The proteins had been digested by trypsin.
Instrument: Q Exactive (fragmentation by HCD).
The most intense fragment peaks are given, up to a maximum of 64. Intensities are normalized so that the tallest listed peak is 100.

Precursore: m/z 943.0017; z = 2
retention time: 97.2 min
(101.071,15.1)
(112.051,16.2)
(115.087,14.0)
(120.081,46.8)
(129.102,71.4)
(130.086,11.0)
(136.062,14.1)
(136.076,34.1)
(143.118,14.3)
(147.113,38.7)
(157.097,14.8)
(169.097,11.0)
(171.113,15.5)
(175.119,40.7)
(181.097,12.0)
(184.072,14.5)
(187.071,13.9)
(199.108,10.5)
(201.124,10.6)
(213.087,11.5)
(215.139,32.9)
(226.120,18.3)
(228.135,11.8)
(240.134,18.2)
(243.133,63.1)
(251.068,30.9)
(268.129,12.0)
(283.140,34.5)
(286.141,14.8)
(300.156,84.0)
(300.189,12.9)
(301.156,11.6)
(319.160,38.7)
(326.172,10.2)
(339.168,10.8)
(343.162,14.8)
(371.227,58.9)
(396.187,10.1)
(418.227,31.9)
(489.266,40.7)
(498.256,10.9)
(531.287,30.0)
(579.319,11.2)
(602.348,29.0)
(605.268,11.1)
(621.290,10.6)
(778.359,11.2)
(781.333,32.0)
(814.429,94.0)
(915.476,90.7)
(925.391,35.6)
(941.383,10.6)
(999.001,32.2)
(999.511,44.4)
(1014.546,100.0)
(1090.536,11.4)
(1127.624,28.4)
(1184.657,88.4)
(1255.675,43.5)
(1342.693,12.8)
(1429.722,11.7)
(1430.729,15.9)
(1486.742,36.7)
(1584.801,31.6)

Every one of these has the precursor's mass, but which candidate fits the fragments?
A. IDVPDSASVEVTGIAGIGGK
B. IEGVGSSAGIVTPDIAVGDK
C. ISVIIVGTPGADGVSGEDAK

B = IEGVGSSAGIVTPDIAVGDK. b and y ions that find a matching peak: 1 for A, 13 for B and 3 for C.

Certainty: 0.99
What each peak is: 129.102: y1-H2O, 130.086: y1-NH3, 143.118: internal GI-CO, 147.113: y1, 157.097: internal GV, 171.113: internal GI, 181.097: internal TP-H2O, 187.071: internal EG, 199.108: internal TP, 201.124: internal VT, 213.087: internal PD, 215.139: a2, 228.135: internal AVG, 243.133: b2, 268.129: internal EGV-H2O, 286.141: internal EGV, 300.156: b3, 319.160: y3, 326.172: internal PDI, 343.162: internal EGVG, 371.227: internal GIVT, 418.227: y4, 489.266: y5, 602.348: y6, 814.429: y8, 915.476: y9, 1014.546: y10, 1127.624: y11, 1184.657: y12, 1255.675: y13